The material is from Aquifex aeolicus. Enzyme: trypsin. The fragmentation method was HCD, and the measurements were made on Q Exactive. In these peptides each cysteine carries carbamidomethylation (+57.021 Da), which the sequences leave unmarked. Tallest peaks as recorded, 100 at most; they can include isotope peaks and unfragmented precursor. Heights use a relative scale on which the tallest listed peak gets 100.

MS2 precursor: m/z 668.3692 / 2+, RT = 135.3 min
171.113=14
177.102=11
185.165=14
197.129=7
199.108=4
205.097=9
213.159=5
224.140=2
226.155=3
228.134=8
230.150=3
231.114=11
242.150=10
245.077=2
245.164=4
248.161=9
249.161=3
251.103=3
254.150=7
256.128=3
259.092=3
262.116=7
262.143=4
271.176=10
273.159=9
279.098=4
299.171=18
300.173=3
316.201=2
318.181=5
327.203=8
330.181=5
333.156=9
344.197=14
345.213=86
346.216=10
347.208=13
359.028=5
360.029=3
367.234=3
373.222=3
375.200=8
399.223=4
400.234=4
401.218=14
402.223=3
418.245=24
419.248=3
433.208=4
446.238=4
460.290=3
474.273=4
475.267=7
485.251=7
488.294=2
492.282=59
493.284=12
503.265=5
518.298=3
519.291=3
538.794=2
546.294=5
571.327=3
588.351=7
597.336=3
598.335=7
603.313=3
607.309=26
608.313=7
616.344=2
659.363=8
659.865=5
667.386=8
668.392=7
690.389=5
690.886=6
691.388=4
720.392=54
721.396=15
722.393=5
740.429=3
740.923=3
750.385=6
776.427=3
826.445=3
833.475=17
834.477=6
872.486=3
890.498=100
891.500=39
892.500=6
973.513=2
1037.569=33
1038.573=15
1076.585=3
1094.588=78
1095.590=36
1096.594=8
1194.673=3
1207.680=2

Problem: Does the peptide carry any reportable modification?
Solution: No modifications to list.

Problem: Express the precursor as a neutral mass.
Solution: That works out to 1334.724 Da: (m/z − 1.00728) × 2.

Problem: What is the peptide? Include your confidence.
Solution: AGLGFGILDFPTK (prob. 99%)

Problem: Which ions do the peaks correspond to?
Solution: int GL at 171.11, int GF-28 at 177.10, int PT at 199.11, int GF at 205.10, b(3)-18 at 224.14, int GLG at 228.13, y(2)-18 at 230.15, b(3) at 242.15, y(2) at 248.16, int GFG at 262.12, a(4) at 271.18, b(4) at 299.17, b(4)+i at 300.17, int LGF at 318.18, y(3)-18 at 327.20, y(3) at 345.21, y(3)+i at 346.22, int GLGF at 375.20, int GILD at 399.22, a(5) at 418.25, a(5)+i at 419.25, b(5) at 446.24, y(4)-18 at 474.27, a(6) at 475.27, b(6)-18 at 485.25, y(4) at 492.28, y(4)+i at 493.28, b(6) at 503.27, y(9)^2 at 519.29, y(10)-18^2 at 538.79, a(7) at 588.35, b(7)-18 at 598.34, y(5) at 607.31, y(5)+i at 608.31, b(7) at 616.34, prec-18^2 at 659.36, prec-18^2+i at 659.87, y(6) at 720.39, y(6)+i at 721.40, y(6)+2i at 722.39, b(9)-18 at 826.45, y(7) at 833.48, y(7)+i at 834.48, y(8)-18 at 872.49, y(8) at 890.50, y(8)+i at 891.50, y(8)+2i at 892.50, b(10)-18 at 973.51, y(9) at 1037.57, y(9)+i at 1038.57, y(10)-18 at 1076.59, y(10) at 1094.59, y(10)+i at 1095.59, y(10)+2i at 1096.59, y(11) at 1207.68

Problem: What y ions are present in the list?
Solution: y2, y3, y4, y5, y6, y7, y8, y9, y10 and y11.

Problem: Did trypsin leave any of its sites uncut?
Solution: Zero missed sites.